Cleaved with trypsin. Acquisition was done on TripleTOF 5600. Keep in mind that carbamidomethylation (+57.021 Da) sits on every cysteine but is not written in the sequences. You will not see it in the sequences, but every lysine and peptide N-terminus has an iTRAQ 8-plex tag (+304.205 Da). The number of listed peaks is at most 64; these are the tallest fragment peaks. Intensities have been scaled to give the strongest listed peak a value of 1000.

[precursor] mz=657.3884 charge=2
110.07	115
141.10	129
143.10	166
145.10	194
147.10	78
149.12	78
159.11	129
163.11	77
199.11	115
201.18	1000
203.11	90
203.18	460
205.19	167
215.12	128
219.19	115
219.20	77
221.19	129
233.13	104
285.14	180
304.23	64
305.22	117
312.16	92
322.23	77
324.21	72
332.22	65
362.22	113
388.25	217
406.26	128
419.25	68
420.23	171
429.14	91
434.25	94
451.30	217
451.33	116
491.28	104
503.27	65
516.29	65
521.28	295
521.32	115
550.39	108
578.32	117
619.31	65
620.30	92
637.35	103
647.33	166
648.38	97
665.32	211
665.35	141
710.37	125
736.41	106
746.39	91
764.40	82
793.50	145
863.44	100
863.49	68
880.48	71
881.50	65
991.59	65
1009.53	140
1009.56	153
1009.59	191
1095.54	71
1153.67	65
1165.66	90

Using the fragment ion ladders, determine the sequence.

Converting the precursor at m/z 657.3884 (2+) to neutral mass gives 1312.762 Da.

b-ion series, N-terminus onward, starting at 1.007 (a proton):
b1 406.26: +405.25 = T with the terminal +304.21
b2 521.28: +115.02 = D
b3 578.32: +57.04 = G
b4 665.35: +87.03 = S
b6 863.49: +198.14 = perhaps V + V
Subtracting water and the last b ion from MH+: 432.27 = K(+304.21)

The steps fix TDGS<gap 198.14>K, where a mass stands for residues that they leave open.

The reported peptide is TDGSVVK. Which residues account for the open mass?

VV accounts for the 198.14 gap (calc. 198.137).
Total: 1312.781 Da calculated, 1312.762 Da from the precursor.

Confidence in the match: very high
Peaks accounted for: y2+ (550.39) | y5+ (793.50) | b1+ (406.26) | b2+ (521.28) | b3+ (578.32) | b4+ (665.35) | b5+ (764.40) | b6+ (863.49) | y5-H2O++ (388.25) | b2-H2O+ (503.27) | b4-H2O+ (647.33) | b5-H2O+ (746.39) | a4+ (637.35) | a5+ (736.41)